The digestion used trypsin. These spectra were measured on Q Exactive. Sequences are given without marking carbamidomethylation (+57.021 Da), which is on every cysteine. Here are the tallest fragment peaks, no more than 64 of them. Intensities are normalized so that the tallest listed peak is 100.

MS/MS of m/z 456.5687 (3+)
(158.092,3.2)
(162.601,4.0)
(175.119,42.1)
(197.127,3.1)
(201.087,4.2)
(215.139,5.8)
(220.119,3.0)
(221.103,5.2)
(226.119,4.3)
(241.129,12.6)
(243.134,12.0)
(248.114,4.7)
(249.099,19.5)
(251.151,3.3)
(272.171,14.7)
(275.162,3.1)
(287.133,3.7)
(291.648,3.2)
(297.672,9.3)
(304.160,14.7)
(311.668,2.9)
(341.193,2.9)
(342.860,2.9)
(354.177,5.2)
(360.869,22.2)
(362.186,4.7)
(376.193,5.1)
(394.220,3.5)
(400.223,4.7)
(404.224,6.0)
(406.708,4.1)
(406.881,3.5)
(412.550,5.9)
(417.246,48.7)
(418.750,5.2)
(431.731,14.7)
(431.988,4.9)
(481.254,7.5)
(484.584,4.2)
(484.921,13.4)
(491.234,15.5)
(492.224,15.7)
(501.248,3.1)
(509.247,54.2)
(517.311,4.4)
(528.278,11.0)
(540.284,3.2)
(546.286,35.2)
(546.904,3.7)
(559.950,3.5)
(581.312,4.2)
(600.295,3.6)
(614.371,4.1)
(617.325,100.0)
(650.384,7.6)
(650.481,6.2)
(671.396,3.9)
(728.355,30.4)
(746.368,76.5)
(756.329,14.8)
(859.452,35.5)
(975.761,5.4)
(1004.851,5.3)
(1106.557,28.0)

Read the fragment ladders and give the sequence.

The precursor is at m/z 456.5687, its charge is 3+, and its neutral mass is 1366.684 Da.

The y series is read from the C-terminus and starts from water plus a proton (19.018):
y1 175.119: +156.101 = R
y2 304.160: +129.041 = E
y3 417.246: +113.086 = L/I
y4 546.286: +129.040 = E
y5 617.325: +71.039 = A
y6 746.368: +129.043 = E
y7 859.452: +113.084 = L/I
Delta (MH+ - last y): 508.24 = unidentified residues

Sequence with mass gaps: {508.24}LEAELER. Mass does not tell L from I, so L stands for either.

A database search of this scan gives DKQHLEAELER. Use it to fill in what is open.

508.24: DKQH, 508.239 by calculation
Its calculated mass is 1366.684 Da, and the precursor gives 1366.684.

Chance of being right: 99%
Peak assignments:
175.119	y1
304.160	y2
417.246	y3
546.286	y4
617.325	y5
746.368	y6
859.452	y7
509.247	b4
311.668	b5^2+
376.193	b6^2+
158.092	y1-NH3
287.133	y2-NH3
400.223	y3-NH3
528.278	y4-H2O
600.295	y5-NH3
728.355	y6-H2O
1106.557	y9-H2O
226.119	b2-H2O
354.177	b3-H2O
491.234	b4-H2O
492.224	b4-NH3
481.254	a4
201.087	internal EA
215.139	internal LE-CO
243.134	internal LE
251.151	internal HL
394.220	internal KQH